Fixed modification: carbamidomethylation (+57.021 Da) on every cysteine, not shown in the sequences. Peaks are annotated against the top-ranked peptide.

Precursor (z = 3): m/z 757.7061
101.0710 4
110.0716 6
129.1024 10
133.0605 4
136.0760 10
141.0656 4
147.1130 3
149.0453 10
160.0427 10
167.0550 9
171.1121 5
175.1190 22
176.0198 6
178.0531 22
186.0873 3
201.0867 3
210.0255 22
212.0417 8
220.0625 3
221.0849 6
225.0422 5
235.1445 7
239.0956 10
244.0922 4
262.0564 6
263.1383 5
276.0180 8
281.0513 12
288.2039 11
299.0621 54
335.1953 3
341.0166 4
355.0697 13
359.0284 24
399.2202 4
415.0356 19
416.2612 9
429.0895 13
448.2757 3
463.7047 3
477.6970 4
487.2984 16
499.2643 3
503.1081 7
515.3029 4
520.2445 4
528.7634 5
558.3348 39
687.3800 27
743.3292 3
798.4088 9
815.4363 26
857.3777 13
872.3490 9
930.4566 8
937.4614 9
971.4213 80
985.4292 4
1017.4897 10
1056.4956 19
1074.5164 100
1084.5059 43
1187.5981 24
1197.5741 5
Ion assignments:
175.1190 → y1
288.2039 → y2
416.2612 → y3
487.2984 → y4
558.3348 → y5
687.3800 → y6
815.4363 → y7
930.4566 → y8
1017.4897 → y9
1074.5164 → y10
1187.5981 → y11
263.1383 → b2
499.2643 → b4
743.3292 → b6
857.3777 → b7
971.4213 → b8
1084.5059 → b9
798.4088 → y7-17
399.2202 → y7-18^2
1056.4956 → y10-18
477.6970 → b8-17^2
235.1445 → a2
171.1121 → int(IG)
201.0867 → int(EA)
244.0922 → int(EN)
101.0710 → Q immonium
110.0716 → H immonium
136.0760 → Y immonium
Suggested sequence: VYVHDENNLIGSDQEAAQLR 99%
Modifications: none
Elemental formula: C96H151N29O35
Error: +1.6 ppm
Matched intensity: 60%
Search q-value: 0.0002
Precursor neutral mass: 2270.096 Da

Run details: The protease here was trypsin. The data come from Orbitrap Fusion. Multiply charged fragments may be listed at their singly charged m/z, since the data were charge-deconvoluted.